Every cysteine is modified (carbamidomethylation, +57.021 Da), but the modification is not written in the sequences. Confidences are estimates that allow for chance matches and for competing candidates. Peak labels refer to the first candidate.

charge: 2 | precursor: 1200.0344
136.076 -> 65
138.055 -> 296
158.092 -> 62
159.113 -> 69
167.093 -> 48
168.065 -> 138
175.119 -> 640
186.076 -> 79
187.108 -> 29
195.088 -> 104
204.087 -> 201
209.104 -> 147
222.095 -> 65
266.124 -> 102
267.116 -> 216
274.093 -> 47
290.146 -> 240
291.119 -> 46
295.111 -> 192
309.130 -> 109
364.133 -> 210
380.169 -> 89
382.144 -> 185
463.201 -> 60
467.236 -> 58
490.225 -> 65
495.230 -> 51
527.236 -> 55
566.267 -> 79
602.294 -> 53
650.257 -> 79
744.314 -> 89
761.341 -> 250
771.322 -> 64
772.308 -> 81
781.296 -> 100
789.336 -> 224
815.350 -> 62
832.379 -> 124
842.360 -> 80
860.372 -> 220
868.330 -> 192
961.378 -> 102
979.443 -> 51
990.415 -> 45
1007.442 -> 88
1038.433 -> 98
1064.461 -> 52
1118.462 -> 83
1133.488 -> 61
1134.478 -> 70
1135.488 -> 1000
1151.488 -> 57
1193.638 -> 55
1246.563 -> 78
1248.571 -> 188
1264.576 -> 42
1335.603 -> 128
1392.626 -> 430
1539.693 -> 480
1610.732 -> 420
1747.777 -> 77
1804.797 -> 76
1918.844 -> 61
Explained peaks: 175.119 [y1 +R], 290.146 [y2 +D], 490.225 [y4 +AE], 650.257 [y5 +C], 781.296 [y6 +M], 868.330 [y7 +S], 1038.433 [y9 +GL], 1135.488 [y10 +P], 1248.571 [y11 +L], 1335.603 [y12 +S], 1392.626 [y13 +G], 1539.693 [y14 +F], 1610.732 [y15 +A], 1747.777 [y16 +H], 1804.797 [y17 +G], 1918.844 [y18 +N], 295.111 [b2 +MY], 382.144 [b3 +S], 789.336 [b7], 860.372 [b8 +A], 1007.442 [b9 +F], 1064.461 [b10 +G], 1151.488 [b11 +S], 1264.576 [b12 +L], 158.092 [y1-NH3], 1118.462 [y10-NH3], 761.341 [y14-H2O^2+], 364.133 [b3-H2O], 463.201 [b4-H2O], 771.322 [b7-H2O], 772.308 [b7-NH3], 842.360 [b8-H2O], 990.415 [b9-NH3], 1133.488 [b11-H2O], 1246.563 [b12-H2O], 267.116 [a2], 832.379 [a8], 979.443 [a9], 159.113 [int. SV-CO], 167.093 [int. GH-CO], 187.108 [int. SV], 195.088 [int. GH], 209.104 [int. HA], 266.124 [int. GHA], 309.130 [int. NGH], 380.169 [int. NGHA], 136.076 [immonium Y]
Suggested sequence: MYSVNGHAFGSLPGLSMCAEDR
Probability correct: 0.99
PTMs: only the fixed ones; Molecular formula: C101H155N29O33S3; Theoretical neutral mass: 2398.0504 Da; Error: +1.6 ppm; Matched intensity: 83%; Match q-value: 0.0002; Source protein: Ceruloplasmin (CP, F6PQ46); Protein's organism: Equus caballus; Observed mass: 2398.054 Da

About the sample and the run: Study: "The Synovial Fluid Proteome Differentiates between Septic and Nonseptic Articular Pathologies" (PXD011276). The sample was sourced from Equus caballus. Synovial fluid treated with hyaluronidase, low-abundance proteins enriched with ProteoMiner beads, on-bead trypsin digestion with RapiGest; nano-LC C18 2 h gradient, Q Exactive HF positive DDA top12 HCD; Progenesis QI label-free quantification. Enzymatic digestion was performed using trypsin.